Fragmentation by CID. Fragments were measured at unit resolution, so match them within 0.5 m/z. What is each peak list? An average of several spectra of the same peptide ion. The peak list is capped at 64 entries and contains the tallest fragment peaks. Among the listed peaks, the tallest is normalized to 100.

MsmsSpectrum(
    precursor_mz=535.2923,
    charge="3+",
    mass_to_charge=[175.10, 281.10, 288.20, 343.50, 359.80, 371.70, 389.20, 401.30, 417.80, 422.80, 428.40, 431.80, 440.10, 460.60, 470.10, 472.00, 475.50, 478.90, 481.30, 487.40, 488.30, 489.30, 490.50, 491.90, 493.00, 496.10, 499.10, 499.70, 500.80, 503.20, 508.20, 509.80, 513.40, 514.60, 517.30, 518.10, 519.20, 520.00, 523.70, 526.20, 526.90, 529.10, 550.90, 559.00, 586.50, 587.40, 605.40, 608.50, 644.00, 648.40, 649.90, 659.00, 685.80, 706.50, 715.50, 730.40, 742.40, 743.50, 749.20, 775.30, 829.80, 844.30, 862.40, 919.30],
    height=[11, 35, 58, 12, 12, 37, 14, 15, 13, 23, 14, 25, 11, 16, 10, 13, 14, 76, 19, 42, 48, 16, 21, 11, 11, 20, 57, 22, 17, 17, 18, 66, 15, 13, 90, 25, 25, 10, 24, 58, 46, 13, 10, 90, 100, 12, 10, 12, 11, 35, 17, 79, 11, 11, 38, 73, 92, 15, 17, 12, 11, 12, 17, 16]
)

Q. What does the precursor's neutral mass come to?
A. Taking the proton mass 1.00728 off the m/z and then multiplying by 3 gives 1602.855 Da.

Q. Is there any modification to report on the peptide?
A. Yes, carbamidomethylation on C6.

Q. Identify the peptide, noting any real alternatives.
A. GSPFVC[Carbamidomethyl]TIGVGQLIR (confident)

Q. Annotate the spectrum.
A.
| m/z | ion |
|---|---|
| 175.10 | y(1) |
| 288.20 | y(2) |
| 343.50 | y(6)^2 |
| 371.70 | y(7)^2 |
| 389.20 | b(4) |
| 401.30 | y(3) |
| 428.40 | y(8)^2 |
| 431.80 | b(8)^2 |
| 460.60 | b(9)^2 |
| 478.90 | y(9)^2 |
| 488.30 | b(5) |
| 489.30 | b(5)+i |
| 509.80 | b(10)^2 |
| 559.00 | y(10)^2 |
| 586.50 | y(5) |
| 587.40 | y(5)+i |
| 608.50 | y(11)^2 |
| 648.40 | b(6) |
| 659.00 | b(13)^2 |
| 715.50 | b(14)^2 |
| 730.40 | y(13)^2 |
| 742.40 | y(7) |
| 743.50 | y(7)+i |
| 749.20 | b(7) |
| 862.40 | b(8) |
| 919.30 | b(9) |

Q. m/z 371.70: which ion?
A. m/z 371.70 is assigned as y(7)^2, that is, the last 7 residues (GVGQLIR), charge 2+.

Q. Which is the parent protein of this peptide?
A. Peptidyl-prolyl cis-trans isomerase (fkh1, O42993), residues 44 to 58.